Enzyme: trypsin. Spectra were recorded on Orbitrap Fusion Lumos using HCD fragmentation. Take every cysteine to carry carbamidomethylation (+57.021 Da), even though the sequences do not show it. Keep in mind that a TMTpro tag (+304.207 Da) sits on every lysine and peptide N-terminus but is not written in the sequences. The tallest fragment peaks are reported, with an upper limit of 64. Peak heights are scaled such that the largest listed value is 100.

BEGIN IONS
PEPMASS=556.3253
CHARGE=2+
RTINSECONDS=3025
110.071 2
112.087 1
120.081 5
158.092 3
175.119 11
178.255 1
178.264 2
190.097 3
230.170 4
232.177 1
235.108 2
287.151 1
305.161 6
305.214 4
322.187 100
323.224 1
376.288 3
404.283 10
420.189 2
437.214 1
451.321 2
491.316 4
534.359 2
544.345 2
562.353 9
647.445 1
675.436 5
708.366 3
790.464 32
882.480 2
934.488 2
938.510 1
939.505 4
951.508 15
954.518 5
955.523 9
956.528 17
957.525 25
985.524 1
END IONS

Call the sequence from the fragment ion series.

The precursor, m/z 556.3253 with charge state 2+, has neutral mass 1110.636 Da.

y series | from C-terminus | start H2O + H+ (19.018):
y1 175.119: +156.101 = R
y2 322.187: +147.068 = F
y3 437.214: +115.027 = D
y? 708.366: +271.152 = a gap that this step does not resolve
From the last y ion to the intact peptide (MH+): 403.28 = V with the terminal +304.21

b ladder as read from the N-terminus, with a proton (1.007) as the base:
b1 404.283: +403.276 = V with the terminal +304.21
b2 491.316: +87.033 = S
b3 562.353: +71.037 = A
b4 675.436: +113.083 = L/I
b5 790.464: +115.028 = D
Step from the last b ion to MH+ less water: 303.17 = possibly F + R (order not shown)

Matched peptide: VSAIDFR. Calculated mass: 1110.636 Da. The masses do not tell L from I, so that choice is not read from the ladders.

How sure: very strong, 99%
Fragment annotation:
y2	322.187
b5	790.464
y1	175.119
b1	404.283
b3	562.353
y2-17	305.161
b4	675.436
imm(F)	120.081
b2	491.316
whole tag	305.214
a1	376.288
y1-17	158.092
y6	708.366
y3-17	420.189
a3	534.359
b3-18	544.345
y3	437.214
a4	647.445
imm(R-17)	112.087